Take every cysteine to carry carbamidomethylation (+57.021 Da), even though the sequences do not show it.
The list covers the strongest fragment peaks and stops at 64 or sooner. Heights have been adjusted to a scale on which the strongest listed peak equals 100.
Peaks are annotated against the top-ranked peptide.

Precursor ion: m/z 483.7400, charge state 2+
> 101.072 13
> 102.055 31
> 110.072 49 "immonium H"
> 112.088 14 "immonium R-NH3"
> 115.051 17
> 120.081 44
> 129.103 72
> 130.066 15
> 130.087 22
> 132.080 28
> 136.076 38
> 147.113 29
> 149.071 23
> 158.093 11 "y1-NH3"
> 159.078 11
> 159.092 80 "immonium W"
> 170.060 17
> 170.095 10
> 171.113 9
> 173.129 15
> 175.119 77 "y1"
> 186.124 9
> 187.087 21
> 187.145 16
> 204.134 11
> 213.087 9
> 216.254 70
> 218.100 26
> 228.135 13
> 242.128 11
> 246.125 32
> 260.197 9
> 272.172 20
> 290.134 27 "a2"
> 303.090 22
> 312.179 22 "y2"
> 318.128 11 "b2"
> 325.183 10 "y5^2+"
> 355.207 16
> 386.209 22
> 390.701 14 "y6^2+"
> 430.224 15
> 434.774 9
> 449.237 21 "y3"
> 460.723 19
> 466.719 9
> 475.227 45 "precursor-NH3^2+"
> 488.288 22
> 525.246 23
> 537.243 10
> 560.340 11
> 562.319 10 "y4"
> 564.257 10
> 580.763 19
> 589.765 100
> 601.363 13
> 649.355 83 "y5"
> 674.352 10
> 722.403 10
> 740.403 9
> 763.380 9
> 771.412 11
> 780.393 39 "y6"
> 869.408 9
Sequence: WMSLHHR
Confidence: confident, 99%
Chemical formula: C43H63N15O9S
Calculated mass: 965.4654 Da
Mass error: +0.1 ppm
Matched intensity: 34%
Backbone bonds with an ion: 6 of 6
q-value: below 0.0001
Order not fixed by the main ion series: none

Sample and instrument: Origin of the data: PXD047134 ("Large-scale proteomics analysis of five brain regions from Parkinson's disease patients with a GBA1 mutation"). Sample source (organism): Homo sapiens. The peptides result from digestion with trypsin. The fragmentation method was HCD, and the measurements were made on Q Exactive HF.